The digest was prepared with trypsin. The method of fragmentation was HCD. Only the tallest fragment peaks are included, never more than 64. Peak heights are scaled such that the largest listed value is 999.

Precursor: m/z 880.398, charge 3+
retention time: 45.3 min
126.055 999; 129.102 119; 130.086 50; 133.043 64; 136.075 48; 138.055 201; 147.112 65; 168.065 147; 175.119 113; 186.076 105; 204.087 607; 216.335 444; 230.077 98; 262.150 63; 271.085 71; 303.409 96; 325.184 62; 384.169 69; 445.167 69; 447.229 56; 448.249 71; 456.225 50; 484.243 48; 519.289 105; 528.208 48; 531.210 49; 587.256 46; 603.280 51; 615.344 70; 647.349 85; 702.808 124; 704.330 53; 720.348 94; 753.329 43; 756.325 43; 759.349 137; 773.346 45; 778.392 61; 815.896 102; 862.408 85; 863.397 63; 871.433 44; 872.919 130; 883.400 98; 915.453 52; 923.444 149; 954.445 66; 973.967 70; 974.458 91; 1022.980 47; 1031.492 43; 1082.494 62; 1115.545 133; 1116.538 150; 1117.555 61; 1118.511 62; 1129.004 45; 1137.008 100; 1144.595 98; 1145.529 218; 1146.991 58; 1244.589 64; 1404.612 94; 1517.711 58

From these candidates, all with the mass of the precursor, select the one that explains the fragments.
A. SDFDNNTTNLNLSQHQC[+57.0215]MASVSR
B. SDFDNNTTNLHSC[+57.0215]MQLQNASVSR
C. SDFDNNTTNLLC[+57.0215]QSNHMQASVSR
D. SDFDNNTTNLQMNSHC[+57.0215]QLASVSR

Answer: C (SDFDNNTTNLLC[+57.0215]QSNHMQASVSR).

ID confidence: almost certain
Matched peaks: 133.043: immonium C(cam), 175.119: y1, 262.150: y2, 445.167: int. DNNT, 448.249: y4, 519.289: y5, 647.349: y6, 702.808: y12²⁺, 759.349: y13²⁺, 778.392: y7, 815.896: y14²⁺, 872.919: y15²⁺, 915.453: y8, 923.444: y16²⁺, 973.967: y17²⁺, 1116.538: y10, 1137.008: y20-NH3²⁺, 1145.529: y20²⁺, 1244.589: y11, 1404.612: y12, 1517.711: y13